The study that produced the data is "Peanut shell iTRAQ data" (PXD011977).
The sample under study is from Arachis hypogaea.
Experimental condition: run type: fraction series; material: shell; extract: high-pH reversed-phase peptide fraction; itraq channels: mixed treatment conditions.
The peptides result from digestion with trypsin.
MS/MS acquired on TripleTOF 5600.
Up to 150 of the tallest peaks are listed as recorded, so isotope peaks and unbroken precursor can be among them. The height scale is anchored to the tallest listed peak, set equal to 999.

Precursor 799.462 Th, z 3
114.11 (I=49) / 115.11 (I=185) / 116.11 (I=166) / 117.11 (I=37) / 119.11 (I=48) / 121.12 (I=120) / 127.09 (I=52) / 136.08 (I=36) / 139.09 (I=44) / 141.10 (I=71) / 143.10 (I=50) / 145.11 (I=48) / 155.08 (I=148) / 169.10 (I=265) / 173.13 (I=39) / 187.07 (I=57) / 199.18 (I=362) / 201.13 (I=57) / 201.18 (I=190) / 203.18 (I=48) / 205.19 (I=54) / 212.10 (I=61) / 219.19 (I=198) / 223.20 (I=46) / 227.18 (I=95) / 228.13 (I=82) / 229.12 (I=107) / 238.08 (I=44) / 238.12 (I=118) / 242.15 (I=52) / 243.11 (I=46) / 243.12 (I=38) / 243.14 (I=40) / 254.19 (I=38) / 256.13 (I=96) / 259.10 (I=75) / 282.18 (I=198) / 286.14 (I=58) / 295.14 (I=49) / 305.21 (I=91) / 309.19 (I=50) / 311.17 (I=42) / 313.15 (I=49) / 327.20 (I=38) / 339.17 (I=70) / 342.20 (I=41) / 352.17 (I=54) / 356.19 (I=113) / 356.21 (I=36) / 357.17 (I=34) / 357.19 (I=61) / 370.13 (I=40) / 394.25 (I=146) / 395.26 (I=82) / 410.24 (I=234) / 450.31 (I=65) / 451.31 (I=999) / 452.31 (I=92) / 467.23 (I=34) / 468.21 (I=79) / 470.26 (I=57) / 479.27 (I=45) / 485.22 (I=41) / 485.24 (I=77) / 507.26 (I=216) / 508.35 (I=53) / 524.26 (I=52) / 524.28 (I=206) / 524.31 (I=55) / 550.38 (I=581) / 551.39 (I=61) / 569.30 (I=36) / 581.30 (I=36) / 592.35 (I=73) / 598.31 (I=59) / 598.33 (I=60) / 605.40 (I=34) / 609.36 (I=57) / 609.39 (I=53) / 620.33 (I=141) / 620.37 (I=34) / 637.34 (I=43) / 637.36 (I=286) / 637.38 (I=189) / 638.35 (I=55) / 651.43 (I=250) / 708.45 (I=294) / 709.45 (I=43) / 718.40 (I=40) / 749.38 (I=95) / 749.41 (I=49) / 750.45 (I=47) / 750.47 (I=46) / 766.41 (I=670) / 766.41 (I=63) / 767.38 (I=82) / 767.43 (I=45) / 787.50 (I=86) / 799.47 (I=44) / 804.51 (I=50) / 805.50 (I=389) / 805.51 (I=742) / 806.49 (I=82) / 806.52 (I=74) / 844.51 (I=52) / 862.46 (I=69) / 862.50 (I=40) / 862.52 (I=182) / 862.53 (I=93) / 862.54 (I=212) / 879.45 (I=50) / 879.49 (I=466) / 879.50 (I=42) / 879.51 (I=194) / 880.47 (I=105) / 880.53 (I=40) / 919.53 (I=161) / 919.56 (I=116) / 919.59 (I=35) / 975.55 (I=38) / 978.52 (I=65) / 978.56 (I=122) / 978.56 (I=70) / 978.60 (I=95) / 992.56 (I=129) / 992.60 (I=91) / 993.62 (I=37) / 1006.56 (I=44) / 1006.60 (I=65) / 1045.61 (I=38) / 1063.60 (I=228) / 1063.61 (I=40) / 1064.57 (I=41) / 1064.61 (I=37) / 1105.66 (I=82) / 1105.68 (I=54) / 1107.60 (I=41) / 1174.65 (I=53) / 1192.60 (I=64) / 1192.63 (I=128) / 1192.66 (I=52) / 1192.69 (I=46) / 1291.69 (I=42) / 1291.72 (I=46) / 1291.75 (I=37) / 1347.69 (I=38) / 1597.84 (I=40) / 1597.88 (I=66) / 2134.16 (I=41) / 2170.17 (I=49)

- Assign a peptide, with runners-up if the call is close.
  LIPAIQNIEIVEGSGGPGTVK(+304.21) (prob. 98%)

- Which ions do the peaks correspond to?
  451.31 y1, 805.51 y5, 550.38 y2, 199.18 a2, 708.45 y4, 637.36 y11-H2O++, 651.43 y3, 410.24 internal-PAIQ, 1063.60 y9, 524.28 internal-PAIQN, 282.18 internal-IPA, 115.11 reporter ion, 116.11 reporter ion, 394.25 y5-H2O++, 992.56 b9, 121.12 reporter ion, 919.56 y7, 356.19 internal-IQN, 256.13 internal-PGT, 227.18 b2, 862.53 y6, 452.31 y1 isotope, 305.21 cleaved tag, 787.50 y5-H2O, 395.26 b4, 1105.66 b10, 1006.60 y8, 212.10 internal-GGP, 551.39 y2 isotope, 286.14 internal-VEG, 470.26 internal-NIEI, 508.35 b5, 1174.65 y10-H2O, 1192.66 y10, 844.51 y6-H2O, 114.11 reporter ion, 313.15 internal-GPGT, 2170.17 y19, 119.11 reporter ion, 750.45 b7, 1291.72 y11, 767.43 y13++, 1045.61 y9-H2O, 975.55 b9-NH3, 117.11 reporter ion, 1064.61 y9 isotope

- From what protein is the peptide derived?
  Bet v I/Major latex protein domain-containing protein (Ahy_B04g070188, A0A444ZFF7), residues 34 to 54.